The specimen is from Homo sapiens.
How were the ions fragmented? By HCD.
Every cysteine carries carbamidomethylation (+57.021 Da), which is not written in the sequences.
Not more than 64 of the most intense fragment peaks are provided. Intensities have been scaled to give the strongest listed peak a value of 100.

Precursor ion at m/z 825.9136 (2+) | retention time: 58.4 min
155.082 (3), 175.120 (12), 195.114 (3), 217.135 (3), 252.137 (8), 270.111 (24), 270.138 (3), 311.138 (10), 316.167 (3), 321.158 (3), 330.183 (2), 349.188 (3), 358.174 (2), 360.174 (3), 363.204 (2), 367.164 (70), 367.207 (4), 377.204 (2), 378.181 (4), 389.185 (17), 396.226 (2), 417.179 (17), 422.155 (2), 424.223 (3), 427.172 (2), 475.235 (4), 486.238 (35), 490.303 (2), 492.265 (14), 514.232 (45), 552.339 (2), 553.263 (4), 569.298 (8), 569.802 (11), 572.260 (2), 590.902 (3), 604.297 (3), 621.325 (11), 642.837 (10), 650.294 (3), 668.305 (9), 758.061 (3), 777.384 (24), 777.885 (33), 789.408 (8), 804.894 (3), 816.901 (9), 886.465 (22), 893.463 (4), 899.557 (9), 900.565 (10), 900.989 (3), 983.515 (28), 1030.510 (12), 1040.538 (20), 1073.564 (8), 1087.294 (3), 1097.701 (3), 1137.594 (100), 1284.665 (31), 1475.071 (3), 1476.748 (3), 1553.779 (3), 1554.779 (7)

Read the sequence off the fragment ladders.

Since the precursor at m/z 825.9136 has charge 2+, its neutral mass is 1649.813 Da.

The y-ion series, read from the C-terminus, with a start of 19.018 (water plus a proton):
y1 175.120: +156.102 = R
y3 377.204: +202.084 = a gap, perhaps A + M, or T + T
y5 621.325: +244.121 = a gap, perhaps F + P, or L/I + M
y7 789.408: +168.083 = a gap, perhaps A + P
y8 886.465: +97.057 = P
y9 983.515: +97.050 = P
y10 1040.538: +57.023 = G
y11 1137.594: +97.056 = P
y12 1284.665: +147.071 = F
y(n) 1553.779: +269.114 = a gap of unknown composition
Step from the final y ion to the whole peptide (MH+): 97.04 = P

In the b series, reading runs from the N-terminus and begins at a proton (1.007):
b2 195.114: +194.107 = a gap consistent with P + P
b3 252.137: +57.023 = G
b4 367.164: +115.027 = D
b5 514.232: +147.068 = F
b7 668.305: +154.073 = a gap, perhaps G + P
b(n) 1030.510: +362.205 = a gap of unknown composition

The complement of y 1553.779 lies 97.07 from b 195.114: P

Putting the steps together: PPGDFPGPP[168.083][244.121][202.084]R. This is not a full sequence.

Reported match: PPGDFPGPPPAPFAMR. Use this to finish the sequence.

168.083 Da is PA, whose residues add up to 168.090.
244.121 Da is PF, whose residues add up to 244.121.
202.084 Da is AM, whose residues add up to 202.078.
Its calculated mass is 1649.802 Da, and the precursor gives 1649.813.

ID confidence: 99%
Identified fragments:
- 175.12: y1
- 377.20: y3
- 621.33: y5
- 789.41: y7
- 886.47: y8
- 983.52: y9
- 492.27: y9 2+
- 1040.54: y10
- 1137.59: y11
- 569.30: y11 2+
- 1284.67: y12
- 642.84: y12 2+
- 1553.78: y15
- 777.38: y15 2+
- 195.11: b2
- 252.14: b3
- 367.16: b4
- 514.23: b5
- 668.31: b7
- 1030.51: b11
- 360.17: y3-NH3
- 604.30: y5-NH3
- 650.29: b7-H2O
- 486.24: a5
- 816.90: precursor-H2O 2+
- 155.08: int PG
- 270.11: int PGD
- 316.17: int APF
- 349.19: int PGPP
- 363.20: int PPPA
- 417.18: int PGDF
- 777.89: y15 2+ isotope